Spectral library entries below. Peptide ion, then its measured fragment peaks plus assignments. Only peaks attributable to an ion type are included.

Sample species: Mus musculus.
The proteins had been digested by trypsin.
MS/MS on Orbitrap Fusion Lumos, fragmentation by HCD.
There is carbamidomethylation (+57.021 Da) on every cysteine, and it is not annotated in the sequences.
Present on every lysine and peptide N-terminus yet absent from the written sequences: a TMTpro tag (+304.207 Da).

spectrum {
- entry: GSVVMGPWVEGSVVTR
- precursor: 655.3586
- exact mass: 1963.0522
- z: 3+
| Mass | norm. int. | Annotation |
| :-: | :-: | :-: |
| 104.053 | 13 | M immonium |
| 155.082 | 10 | int. GP |
| 159.092 | 18 | W immonium |
| 175.119 | 12 | y1+ |
| 256.145 | 37 | int. PW-CO |
| 259.140 | 5 | y2-NH3+ |
| 276.168 | 6 | y2+ |
| 284.140 | 26 | int. PW |
| 305.215 | 12 | whole tag |
| 341.161 | 13 | int. GPW |
| 362.236 | 5 | b1+ |
| 375.235 | 7 | y3+ |
| 383.207 | 4 | int. PWV |
| 449.268 | 20 | b2+ |
| 474.304 | 5 | y4+ |
| 520.341 | 15 | a3+ |
| 530.327 | 5 | b3-H2O+ |
| 548.337 | 75 | b3+ |
| 561.338 | 9 | y5+ |
| 565.304 | 4 | y10++ |
| 618.357 | 70 | y6+ |
| 619.410 | 8 | a4+ |
| 647.406 | 100 | b4+ |
| 729.393 | 8 | y7-H2O+ |
| 747.400 | 98 | y7+ |
| 778.446 | 43 | b5+ |
| 835.469 | 78 | b6+ |
| 846.469 | 69 | y8+ |
| 1032.549 | 29 | y9+ |
| 1129.601 | 22 | y10+ |
| 1186.620 | 22 | y11+ |
| 1317.660 | 8 | y12+ |
}
How sure: 0.99

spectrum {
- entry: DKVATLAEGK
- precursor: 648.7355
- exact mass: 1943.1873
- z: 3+
| Mass | norm. int. | Annotation |
| :-: | :-: | :-: |
| 305.215 | 58 | whole tag |
| 420.242 | 57 | b1+ |
| 426.775 | 23 | b2++ |
| 451.321 | 78 | y1+ |
| 476.310 | 38 | b3++ |
| 508.342 | 99 | y2+ |
| 511.829 | 70 | b4++ |
| 553.347 | 21 | b5-H2O++ |
| 562.353 | 89 | b5++ |
| 609.891 | 23 | b6-H2O++ |
| 618.895 | 70 | b6++ |
| 637.386 | 87 | y3+ |
| 642.733 | 24 | p-H2O+++ |
| 654.414 | 51 | b7++ |
| 708.423 | 100 | y4+ |
| 718.936 | 45 | b8++ |
| 747.448 | 13 | b9++ |
| 762.984 | 44 | y9++ |
| 821.508 | 44 | y5+ |
| 922.554 | 38 | y6+ |
| 951.610 | 12 | b3+ |
| 993.591 | 58 | y7+ |
| 1022.648 | 12 | b4+ |
| 1092.656 | 13 | y8+ |
| 1123.691 | 14 | b5+ |
}
How sure: 0.99

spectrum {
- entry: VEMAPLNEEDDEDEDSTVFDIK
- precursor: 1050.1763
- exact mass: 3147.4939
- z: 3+
| Mass | norm. int. | Annotation |
| :-: | :-: | :-: |
| 245.077 | 11 | int. ED |
| 305.215 | 5 | whole tag |
| 325.187 | 7 | int. PLN |
| 360.103 | 7 | int. EDD |
| 376.289 | 7 | a1+ |
| 404.284 | 17 | b1+ |
| 451.321 | 46 | y1+ |
| 488.160 | 7 | int. NEED |
| 533.326 | 19 | b2+ |
| 564.404 | 47 | y2+ |
| 664.366 | 45 | b3+ |
| 679.431 | 26 | y3+ |
| 707.411 | 13 | a4+ |
| 735.404 | 100 | b4+ |
| 826.500 | 49 | y4+ |
| 832.457 | 6 | b5+ |
| 925.568 | 11 | y5+ |
| 945.542 | 17 | b6+ |
| 1026.612 | 6 | y6+ |
| 1059.586 | 12 | b7+ |
| 1188.632 | 12 | b8+ |
| 1317.670 | 8 | b9+ |
}
How sure: 0.99

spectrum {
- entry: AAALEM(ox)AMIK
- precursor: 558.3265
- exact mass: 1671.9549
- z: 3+
| Mass | norm. int. | Annotation |
| :-: | :-: | :-: |
| 102.055 | 10 | E immonium |
| 104.053 | 4 | M immonium |
| 191.085 | 8 | int. M(ox)A-CO |
| 219.080 | 7 | int. M(ox)A |
| 243.134 | 5 | int. LE |
| 259.075 | 12 | int. EM(ox)-H2O |
| 277.085 | 33 | int. EM(ox) |
| 305.215 | 9 | whole tag |
| 330.112 | 5 | int. EM(ox)A-H2O |
| 348.123 | 3 | int. EM(ox)A |
| 348.256 | 3 | a1+ |
| 350.120 | 3 | int. M(ox)AM |
| 372.159 | 5 | int. LEM(ox)-H2O |
| 376.252 | 10 | b1+ |
| 390.170 | 12 | int. LEM(ox) |
| 447.289 | 18 | b2+ |
| 451.320 | 100 | y1+ |
| 461.206 | 3 | int. ALEM(ox) |
| 490.331 | 4 | a3+ |
| 518.326 | 89 | b3+ |
| 564.405 | 74 | y2+ |
| 603.415 | 5 | a4+ |
| 631.410 | 85 | b4+ |
| 695.445 | 28 | y3+ |
| 732.459 | 2 | a5+ |
| 760.453 | 58 | b5+ |
| 766.482 | 14 | y4+ |
| 843.486 | 2 | b6-CH4SO+ |
| 849.517 | 2 | y5-CH4SO+ |
| 907.490 | 6 | b6+ |
| 914.526 | 2 | b7-CH4SO+ |
| 978.524 | 9 | b7+ |
| 1109.571 | 2 | b8+ |
}
How sure: 0.99

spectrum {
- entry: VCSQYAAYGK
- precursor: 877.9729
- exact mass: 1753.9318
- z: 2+
| Mass | norm. int. | Annotation |
| :-: | :-: | :-: |
| 136.076 | 11 | Y immonium |
| 305.214 | 63 | whole tag |
| 376.287 | 54 | a1+ |
| 404.282 | 100 | b1+ |
| 451.321 | 25 | y1+ |
| 508.341 | 68 | y2+ |
| 564.314 | 31 | b2+ |
| 623.348 | 11 | a3+ |
| 651.346 | 23 | b3+ |
| 671.404 | 60 | y3+ |
| 742.444 | 38 | y4+ |
| 751.408 | 14 | a4+ |
| 779.404 | 57 | b4+ |
| 813.481 | 34 | y5+ |
| 914.475 | 18 | a5+ |
| 942.466 | 62 | b5+ |
| 976.537 | 19 | y6+ |
| 985.511 | 11 | a6+ |
| 1013.508 | 38 | b6+ |
| 1084.541 | 28 | b7+ |
| 1247.608 | 12 | b8+ |
| 1351.664 | 15 | y9+ |
}
How sure: 0.99

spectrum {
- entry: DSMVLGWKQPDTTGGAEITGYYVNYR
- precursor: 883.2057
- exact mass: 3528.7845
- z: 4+
| Mass | norm. int. | Annotation |
| :-: | :-: | :-: |
| 101.071 | 9 | Q immonium |
| 136.076 | 39 | Y immonium |
| 159.091 | 31 | W immonium |
| 175.119 | 24 | y1+ |
| 213.087 | 17 | int. PD |
| 305.214 | 21 | whole tag |
| 314.134 | 10 | int. PDT |
| 420.242 | 15 | b1+ |
| 435.199 | 19 | y3-NH3+ |
| 452.226 | 17 | y3+ |
| 507.272 | 12 | b2+ |
| 551.293 | 23 | y4+ |
| 561.368 | 20 | int. KQ |
| 638.314 | 58 | b3+ |
| 676.410 | 14 | int. GWK |
| 709.389 | 11 | a4+ |
| 714.357 | 40 | y5+ |
| 737.383 | 68 | b4+ |
| 763.438 | 77 | b8++ |
| 804.472 | 12 | int. GWKQ |
| 827.467 | 65 | b9++ |
| 827.969 | 100 | b9++ isotope |
| 850.467 | 44 | b5+ |
| 877.419 | 28 | y6+ |
| 907.492 | 35 | b6+ |
| 933.508 | 12 | b11++ |
| 934.008 | 21 | b11++ isotope |
| 934.440 | 85 | y7+ |
| 1035.490 | 98 | y8+ |
| 1148.572 | 35 | y9+ |
| 1191.613 | 15 | b17++ |
| 1192.113 | 34 | b17++ isotope |
| 1277.610 | 10 | y10+ |
| 1462.685 | 11 | y13+ |
}
How sure: 0.99